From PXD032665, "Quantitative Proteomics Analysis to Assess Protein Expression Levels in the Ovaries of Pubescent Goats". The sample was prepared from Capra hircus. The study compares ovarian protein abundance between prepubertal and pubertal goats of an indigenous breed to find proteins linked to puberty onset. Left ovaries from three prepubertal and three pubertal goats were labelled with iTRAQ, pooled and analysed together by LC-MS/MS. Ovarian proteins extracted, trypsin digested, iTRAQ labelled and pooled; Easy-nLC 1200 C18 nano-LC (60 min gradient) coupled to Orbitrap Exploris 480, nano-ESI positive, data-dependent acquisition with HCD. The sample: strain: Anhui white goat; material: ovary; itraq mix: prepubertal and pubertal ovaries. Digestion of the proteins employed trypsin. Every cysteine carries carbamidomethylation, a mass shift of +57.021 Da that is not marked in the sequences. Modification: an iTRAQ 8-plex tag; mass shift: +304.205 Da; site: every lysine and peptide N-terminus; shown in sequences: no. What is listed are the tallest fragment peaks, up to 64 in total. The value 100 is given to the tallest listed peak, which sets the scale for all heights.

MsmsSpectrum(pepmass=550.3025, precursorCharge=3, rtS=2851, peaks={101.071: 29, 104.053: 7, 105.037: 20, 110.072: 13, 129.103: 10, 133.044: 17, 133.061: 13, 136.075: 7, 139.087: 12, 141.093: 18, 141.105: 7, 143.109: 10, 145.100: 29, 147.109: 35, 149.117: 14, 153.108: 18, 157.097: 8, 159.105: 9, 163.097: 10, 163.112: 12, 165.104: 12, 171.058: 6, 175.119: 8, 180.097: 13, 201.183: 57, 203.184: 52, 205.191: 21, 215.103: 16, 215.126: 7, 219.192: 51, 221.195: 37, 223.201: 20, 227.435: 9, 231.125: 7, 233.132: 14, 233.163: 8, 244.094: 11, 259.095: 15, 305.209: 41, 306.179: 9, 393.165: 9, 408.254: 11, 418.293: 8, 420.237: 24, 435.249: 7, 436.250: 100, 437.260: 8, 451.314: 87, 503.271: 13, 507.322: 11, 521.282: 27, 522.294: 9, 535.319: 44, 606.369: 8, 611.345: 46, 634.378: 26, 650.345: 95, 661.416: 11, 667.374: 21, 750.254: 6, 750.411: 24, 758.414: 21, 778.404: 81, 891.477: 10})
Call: MVDQLFCK
Probability: 99%
Not ruled out: none in contention
Formula: C59[13C]14H121N17[15N]2O19S2; Calculated monoisotopic mass: 1647.8938 Da; Matched intensity: 45%; Bonds covered: 7 of 7; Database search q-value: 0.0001; Neutral mass: 1647.886 Da; Residues the ladder does not order: none
Identified fragments:
| m/z | ion |
|---|---|
| 101.071 | Imm-Q |
| 104.053 | Imm-M |
| 133.044 | Imm-C(cam) |
| 305.209 | tag ion |
| 306.179 | y2²⁺ |
| 408.254 | a1 |
| 436.250 | b1 |
| 451.314 | y1 |
| 507.322 | a2 |
| 535.319 | b2 |
| 611.345 | y2 |
| 650.345 | b3 |
| 750.411 | a4 |
| 758.414 | y3 |
| 778.404 | b4 |
| 891.477 | b5 |